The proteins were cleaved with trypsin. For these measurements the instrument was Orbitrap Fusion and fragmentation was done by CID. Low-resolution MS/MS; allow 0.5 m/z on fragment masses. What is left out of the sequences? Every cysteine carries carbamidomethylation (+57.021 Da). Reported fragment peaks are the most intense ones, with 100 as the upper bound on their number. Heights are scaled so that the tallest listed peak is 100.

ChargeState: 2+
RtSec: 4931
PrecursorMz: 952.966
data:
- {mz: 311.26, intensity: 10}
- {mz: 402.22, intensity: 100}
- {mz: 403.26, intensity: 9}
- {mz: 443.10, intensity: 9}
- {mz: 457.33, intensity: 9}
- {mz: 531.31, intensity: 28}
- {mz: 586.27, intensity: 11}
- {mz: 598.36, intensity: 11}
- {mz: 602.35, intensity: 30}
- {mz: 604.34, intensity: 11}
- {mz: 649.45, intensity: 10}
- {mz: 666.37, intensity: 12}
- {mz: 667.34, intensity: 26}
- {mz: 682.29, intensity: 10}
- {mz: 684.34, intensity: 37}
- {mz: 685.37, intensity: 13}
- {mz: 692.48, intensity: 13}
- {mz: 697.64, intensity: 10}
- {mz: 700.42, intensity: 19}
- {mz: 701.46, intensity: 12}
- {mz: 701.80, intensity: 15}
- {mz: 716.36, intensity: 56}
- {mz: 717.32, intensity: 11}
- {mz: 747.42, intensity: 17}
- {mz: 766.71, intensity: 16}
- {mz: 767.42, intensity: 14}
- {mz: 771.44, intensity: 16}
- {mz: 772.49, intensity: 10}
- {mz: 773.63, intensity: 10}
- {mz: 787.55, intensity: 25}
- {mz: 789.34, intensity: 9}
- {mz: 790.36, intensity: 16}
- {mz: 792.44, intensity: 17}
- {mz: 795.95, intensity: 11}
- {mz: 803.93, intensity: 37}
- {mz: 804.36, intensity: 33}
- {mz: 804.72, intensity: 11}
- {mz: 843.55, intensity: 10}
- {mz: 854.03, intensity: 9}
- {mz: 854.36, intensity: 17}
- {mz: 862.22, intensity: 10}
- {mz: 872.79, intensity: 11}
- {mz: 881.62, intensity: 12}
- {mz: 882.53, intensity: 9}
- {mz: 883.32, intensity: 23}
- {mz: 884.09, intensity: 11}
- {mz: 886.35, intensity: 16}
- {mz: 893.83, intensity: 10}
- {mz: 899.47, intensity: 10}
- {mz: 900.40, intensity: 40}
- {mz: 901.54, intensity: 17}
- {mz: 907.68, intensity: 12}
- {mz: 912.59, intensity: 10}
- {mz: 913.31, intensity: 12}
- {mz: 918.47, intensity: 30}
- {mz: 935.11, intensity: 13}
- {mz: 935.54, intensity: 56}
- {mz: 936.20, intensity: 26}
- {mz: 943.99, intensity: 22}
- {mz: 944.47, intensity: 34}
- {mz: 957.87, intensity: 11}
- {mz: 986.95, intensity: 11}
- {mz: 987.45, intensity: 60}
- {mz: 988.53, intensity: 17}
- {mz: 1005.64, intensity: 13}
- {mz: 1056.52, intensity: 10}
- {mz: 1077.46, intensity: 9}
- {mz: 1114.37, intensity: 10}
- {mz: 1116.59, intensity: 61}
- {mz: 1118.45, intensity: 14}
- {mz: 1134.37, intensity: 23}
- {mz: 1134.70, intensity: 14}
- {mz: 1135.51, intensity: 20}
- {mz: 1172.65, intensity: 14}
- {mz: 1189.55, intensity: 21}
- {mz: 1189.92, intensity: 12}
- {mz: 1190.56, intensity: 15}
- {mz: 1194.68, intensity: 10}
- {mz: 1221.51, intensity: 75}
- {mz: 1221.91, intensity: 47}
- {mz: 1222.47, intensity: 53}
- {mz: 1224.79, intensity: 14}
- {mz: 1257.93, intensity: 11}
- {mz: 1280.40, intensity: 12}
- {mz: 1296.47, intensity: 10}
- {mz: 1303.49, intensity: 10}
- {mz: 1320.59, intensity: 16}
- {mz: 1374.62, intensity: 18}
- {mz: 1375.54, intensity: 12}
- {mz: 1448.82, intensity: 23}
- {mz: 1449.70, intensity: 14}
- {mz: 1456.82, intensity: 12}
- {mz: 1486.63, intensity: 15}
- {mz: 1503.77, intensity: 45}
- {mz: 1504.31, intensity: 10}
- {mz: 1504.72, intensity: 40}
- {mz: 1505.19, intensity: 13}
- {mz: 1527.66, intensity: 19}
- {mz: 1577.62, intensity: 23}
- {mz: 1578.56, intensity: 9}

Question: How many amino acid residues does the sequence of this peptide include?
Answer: It has 18 residues.

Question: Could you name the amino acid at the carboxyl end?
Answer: Lysine (K).

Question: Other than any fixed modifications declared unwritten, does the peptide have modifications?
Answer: Negative.

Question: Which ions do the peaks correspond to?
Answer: b3-NH3 311.26, y4 402.22, y4 13C 403.26, b4 457.33, y5 531.31, y6 602.35, b6-H2O 666.37, b6-NH3 667.34, b6 684.34, b6 13C 685.37, y7 716.36, y7 13C 717.32, b7 771.44, b7 13C 772.49, y8 787.55, y9 900.40, b8 918.47, prec-H2O²⁺ 943.99, y10 987.45, y10 13C 988.53, b9 1005.64, b10 1118.45, y11 1134.70, b11-NH3 1172.65, b11 1189.55, y12 1221.51, b12 1303.49, y13 1320.59, b13 1374.62, b13 13C 1375.54, y14 1448.82, y14 13C 1449.70, b14-NH3 1486.63, b14 1503.77, y15 1577.62, y15 13C 1578.56

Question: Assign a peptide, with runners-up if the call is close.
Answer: NNVEQVSFSLANAEPSAK (prob. 0.99)